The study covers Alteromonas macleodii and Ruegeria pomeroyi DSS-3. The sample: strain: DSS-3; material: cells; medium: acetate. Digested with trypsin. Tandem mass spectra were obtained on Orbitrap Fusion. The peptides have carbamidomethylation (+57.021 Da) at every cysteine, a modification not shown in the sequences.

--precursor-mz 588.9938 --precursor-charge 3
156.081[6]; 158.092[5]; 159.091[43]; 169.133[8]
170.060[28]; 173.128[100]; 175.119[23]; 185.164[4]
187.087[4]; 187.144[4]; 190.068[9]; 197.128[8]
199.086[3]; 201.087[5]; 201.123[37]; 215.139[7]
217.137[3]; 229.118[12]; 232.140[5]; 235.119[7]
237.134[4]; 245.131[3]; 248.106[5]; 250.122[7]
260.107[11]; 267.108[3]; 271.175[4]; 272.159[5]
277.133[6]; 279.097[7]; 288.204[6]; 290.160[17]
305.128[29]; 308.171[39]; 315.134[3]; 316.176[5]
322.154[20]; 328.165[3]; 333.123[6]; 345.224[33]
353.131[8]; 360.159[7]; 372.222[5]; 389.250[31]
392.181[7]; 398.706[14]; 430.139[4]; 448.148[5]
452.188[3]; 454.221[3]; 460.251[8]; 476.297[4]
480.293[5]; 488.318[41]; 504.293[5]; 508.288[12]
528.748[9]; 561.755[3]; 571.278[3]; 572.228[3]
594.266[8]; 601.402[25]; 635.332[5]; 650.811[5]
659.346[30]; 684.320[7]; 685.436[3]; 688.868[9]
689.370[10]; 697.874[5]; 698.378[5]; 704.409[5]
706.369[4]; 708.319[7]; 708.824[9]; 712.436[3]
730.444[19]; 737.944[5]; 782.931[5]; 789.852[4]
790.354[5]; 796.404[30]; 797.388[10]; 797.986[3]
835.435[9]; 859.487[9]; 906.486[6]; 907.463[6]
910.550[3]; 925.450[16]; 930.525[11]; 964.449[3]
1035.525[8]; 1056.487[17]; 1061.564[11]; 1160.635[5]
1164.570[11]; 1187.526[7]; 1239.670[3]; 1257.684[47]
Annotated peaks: 175.12 y(1) +R | 288.20 y(2) +L | 389.25 y(3) +T | 488.32 y(4) +V | 601.40 y(5) +L | 730.44 y(6) +E | 859.49 y(7) +E | 930.53 y(8) +A | 1061.56 y(9) +M | 1160.64 y(10) +V | 1257.68 y(11) +P | 697.87 y(12)++ +H | 782.93 y(14)++ +AV | 201.12 b(2) +TV | 272.16 b(3) +A | 508.29 b(5) +VH | 704.41 b(7) +PV | 906.49 b(9) +MA | 1035.53 b(10) +E | 1164.57 b(11) +E | 688.87 b(13)++ +LV | 158.09 y(1)-NH3 | 271.18 y(2)-NH3 | 372.22 y(3)-NH3 | 712.44 y(6)-H2O | 1239.67 y(11)-H2O | 173.13 a(2) | 480.29 a(5) | 169.13 internal-PV-CO | 187.14 internal-TL-CO | 197.13 internal-PV | 201.09 internal-AE | 215.14 internal-TL | 235.12 internal-HP | 237.13 internal-VH | 308.17 internal-AVH | 689.37 b(13)++ iso1 | 698.38 y(12)++ iso1
Peptide candidates:
1. TVAVHPVMAEELVTLR, probability 99%
Modified residues: none; Mass error: -0.5 ppm; Share of listed intensity explained: 50%; Backbone bonds with an ion: 14 of 15; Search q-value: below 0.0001; Protein: Glutathione reductase (gor, Q5LTT4); Residues: 431-446
Looks chimeric with: WYDLMMEHAQDLGR, charge 3, m/z 588.93; its peaks: 232.14 y(2) | 345.22 y(3) | 460.25 y(4) | 659.35 y(6) | 796.40 y(7) | 925.45 y(8) | 1056.49 y(9) | 1187.53 y(10)